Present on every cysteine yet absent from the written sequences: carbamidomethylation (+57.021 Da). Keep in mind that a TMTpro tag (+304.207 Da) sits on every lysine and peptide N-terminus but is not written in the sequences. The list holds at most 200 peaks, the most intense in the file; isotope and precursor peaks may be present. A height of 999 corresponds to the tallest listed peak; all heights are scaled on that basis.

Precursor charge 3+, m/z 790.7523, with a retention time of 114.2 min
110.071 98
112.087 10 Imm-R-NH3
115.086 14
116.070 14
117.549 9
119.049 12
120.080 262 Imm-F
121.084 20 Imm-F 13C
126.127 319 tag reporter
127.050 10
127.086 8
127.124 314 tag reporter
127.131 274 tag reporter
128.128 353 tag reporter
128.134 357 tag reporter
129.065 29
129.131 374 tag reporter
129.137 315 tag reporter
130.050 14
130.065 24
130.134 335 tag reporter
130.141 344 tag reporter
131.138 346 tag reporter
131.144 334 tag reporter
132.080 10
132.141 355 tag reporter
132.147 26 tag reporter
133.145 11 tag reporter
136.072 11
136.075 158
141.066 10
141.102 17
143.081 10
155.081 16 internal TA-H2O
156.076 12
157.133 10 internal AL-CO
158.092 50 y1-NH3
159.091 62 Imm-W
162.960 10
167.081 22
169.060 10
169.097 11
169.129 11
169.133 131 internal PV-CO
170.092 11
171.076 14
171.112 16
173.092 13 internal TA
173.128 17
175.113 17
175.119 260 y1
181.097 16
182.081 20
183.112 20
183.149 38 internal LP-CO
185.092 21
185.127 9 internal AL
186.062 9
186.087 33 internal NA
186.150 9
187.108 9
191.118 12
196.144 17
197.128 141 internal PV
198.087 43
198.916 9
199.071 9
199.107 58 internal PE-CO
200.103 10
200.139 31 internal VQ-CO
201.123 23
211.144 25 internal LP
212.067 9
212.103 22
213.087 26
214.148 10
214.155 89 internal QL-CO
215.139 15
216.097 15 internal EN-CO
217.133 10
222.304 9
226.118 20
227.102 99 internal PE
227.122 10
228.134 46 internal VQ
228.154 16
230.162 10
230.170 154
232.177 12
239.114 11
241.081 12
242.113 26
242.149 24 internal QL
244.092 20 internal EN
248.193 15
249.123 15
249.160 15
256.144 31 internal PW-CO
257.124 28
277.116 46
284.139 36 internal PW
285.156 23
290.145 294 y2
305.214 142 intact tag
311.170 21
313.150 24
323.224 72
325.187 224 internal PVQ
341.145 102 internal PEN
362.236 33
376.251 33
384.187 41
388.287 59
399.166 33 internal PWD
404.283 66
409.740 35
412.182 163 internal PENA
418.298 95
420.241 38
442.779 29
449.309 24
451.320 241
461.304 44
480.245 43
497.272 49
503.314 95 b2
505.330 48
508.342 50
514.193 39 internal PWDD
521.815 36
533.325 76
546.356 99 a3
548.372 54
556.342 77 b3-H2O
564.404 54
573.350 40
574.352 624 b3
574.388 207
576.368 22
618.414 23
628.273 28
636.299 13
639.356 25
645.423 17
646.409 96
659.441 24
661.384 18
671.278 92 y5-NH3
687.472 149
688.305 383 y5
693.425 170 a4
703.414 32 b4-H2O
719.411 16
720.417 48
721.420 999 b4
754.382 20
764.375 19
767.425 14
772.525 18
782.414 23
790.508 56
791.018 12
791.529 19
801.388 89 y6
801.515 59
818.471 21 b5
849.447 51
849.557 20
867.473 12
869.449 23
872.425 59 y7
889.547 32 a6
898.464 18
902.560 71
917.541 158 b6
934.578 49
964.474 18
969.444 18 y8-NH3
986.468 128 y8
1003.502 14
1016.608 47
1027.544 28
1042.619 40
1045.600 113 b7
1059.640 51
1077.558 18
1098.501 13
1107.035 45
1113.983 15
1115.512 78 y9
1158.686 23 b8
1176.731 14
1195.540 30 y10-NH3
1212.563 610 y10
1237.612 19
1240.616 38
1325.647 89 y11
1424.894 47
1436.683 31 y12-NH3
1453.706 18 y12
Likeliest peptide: PTAFPVQLPENALPWDDR - high, 99%
Modified residues: only the fixed ones | Monoisotopic mass: 2369.2340 Da | Source protein: Elongator complex protein 1 (Elp1, Q7TT37) | Residues: 177-194 | Organism: Mus musculus | Observed mass: 2369.235 Da

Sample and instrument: Sample: Mus musculus. Sample details: material: chondrocytes; extract: total protein (unenriched); fraction: 07. Digestion: trypsin. Tandem mass spectra were obtained on Orbitrap Fusion Lumos.